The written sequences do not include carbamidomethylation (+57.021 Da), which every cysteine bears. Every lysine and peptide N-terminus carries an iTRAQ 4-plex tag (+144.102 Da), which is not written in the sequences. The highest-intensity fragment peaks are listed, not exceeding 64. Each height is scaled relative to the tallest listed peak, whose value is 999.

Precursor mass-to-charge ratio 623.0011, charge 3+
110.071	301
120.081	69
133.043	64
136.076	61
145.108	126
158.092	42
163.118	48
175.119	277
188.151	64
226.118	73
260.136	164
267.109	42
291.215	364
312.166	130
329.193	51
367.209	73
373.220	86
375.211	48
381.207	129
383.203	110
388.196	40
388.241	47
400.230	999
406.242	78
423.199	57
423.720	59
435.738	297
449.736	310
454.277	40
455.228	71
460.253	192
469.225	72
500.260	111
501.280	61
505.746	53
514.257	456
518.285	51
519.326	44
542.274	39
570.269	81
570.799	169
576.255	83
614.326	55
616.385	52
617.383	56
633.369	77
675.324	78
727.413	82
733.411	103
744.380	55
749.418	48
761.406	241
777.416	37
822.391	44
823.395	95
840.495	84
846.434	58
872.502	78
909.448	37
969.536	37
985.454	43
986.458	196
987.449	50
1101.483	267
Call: SRFPEHELIVDPQR (99%)
Calculated mass: 1865.9870 Da | Matched intensity: 51% | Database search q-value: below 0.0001 | Neutral mass: 1865.981 Da
Peak identities: 110.071: imm H; 120.081: imm F; 145.108: cleaved tag; 158.092: y1-NH3; 175.119: y1; 226.118: internal PQ; 267.109: internal EH; 381.207: b5 2+; 383.203: y3-NH3; 388.241: b2; 400.230: y3; 449.736: b6 2+; 505.746: b7-NH3 2+; 514.257: b7 2+; 518.285: b3-NH3; 570.799: b8 2+; 614.326: y5; 727.413: y6; 733.411: a5; 744.380: b5-NH3; 761.406: b5; 840.495: y7; 969.536: y8

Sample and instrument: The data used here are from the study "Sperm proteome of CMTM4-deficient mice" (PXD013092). The sample comes from Mus musculus. Conditions of this sample: material: sperm; itraq mix: Cmtm4 knockout and wild type. The proteins had been digested by trypsin. Instrument for these spectra: Q Exactive.